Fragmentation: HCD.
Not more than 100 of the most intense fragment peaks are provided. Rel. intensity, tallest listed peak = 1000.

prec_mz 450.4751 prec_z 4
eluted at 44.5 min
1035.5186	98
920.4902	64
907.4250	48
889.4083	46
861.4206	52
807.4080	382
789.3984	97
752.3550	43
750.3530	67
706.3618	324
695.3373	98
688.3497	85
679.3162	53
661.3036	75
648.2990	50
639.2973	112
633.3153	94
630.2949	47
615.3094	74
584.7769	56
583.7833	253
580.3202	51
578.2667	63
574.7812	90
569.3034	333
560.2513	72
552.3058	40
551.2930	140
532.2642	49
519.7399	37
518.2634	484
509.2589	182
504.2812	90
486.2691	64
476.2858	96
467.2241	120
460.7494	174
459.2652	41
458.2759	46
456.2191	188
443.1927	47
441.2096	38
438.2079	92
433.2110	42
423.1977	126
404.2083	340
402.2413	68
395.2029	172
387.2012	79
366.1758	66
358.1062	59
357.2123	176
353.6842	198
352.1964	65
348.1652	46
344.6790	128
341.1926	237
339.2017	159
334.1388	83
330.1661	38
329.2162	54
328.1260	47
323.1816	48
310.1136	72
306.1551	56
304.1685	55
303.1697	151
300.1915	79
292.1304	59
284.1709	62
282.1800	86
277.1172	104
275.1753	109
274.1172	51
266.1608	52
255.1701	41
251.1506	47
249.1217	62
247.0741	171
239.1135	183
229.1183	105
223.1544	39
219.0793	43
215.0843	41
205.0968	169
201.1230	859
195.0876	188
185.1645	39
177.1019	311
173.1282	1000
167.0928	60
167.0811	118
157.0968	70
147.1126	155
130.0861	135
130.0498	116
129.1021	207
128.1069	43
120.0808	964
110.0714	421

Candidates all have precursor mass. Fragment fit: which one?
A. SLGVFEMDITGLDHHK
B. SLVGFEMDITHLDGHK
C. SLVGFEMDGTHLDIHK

Choice B, SLVGFEMDITHLDGHK. b and y ion matches: 16 for A, 20 for B and 14 for C.

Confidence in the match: 0.99
Fragment matches:
| m/z | ion |
|---|---|
| 173.1282 | a2 |
| 120.0808 | Imm-F |
| 201.1230 | b2 |
| 518.2634 | y9++ |
| 110.0714 | Imm-H |
| 807.4080 | y7 |
| 404.2083 | y7++ |
| 569.3034 | y5 |
| 706.3618 | y6 |
| 177.1019 | GF-CO internal |
| 583.7833 | y10++ |
| 341.1926 | y3 |
| 129.1021 | y1-H2O |
| 353.6842 | y6++ |
| 456.2191 | y4 |
| 195.0876 | GH internal |
| 239.1135 | TH internal |
| 509.2589 | y9-H2O++ |
| 357.2123 | b4 |
| 460.7494 | y8++ |
| 395.2029 | y7-H2O++ |
| 247.0741 | MD internal |
| 205.0968 | GF internal |
| 339.2017 | b4-H2O |
| 147.1126 | y1 |
| 551.2930 | y5-H2O |
| 130.0861 | y1-NH3 |
| 344.6790 | y6-H2O++ |
| 423.1977 | HLDG internal |
| 467.2241 | DITH internal |
| 639.2973 | y11-H2O++ |
| 229.1183 | DI internal |
| 277.1172 | FE internal |
| 1035.5186 | y9 |
| 789.3984 | y7-H2O |
| 476.2858 | a5 |
| 438.2079 | y4-H2O |
| 504.2812 | b5 |
| 574.7812 | y10-H2O++ |
| 282.1800 | b3-H2O |
| 688.3497 | y6-H2O |
| 334.1388 | GFE internal |
| 300.1915 | b3 |
| 615.3094 | b6-H2O |
| 310.1136 | DGH internal |
| 157.0968 | VG internal |
| 750.3530 | y13++ |
| 366.1758 | HLD internal |
| 352.1964 | ITH internal |
| 486.2691 | b5-H2O |
| 920.4902 | y8 |
| 284.1709 | y2 |
| 249.1217 | FE-CO internal |
| 167.0928 | GH-CO internal |
| 329.2162 | a4 |
| 266.1608 | y2-H2O |
| 648.2990 | y11++ |
| 323.1816 | y3-H2O |
| 251.1506 | HL internal |
| 219.0793 | MD-CO internal |
| 223.1544 | HL-CO internal |
| 330.1661 | DIT internal |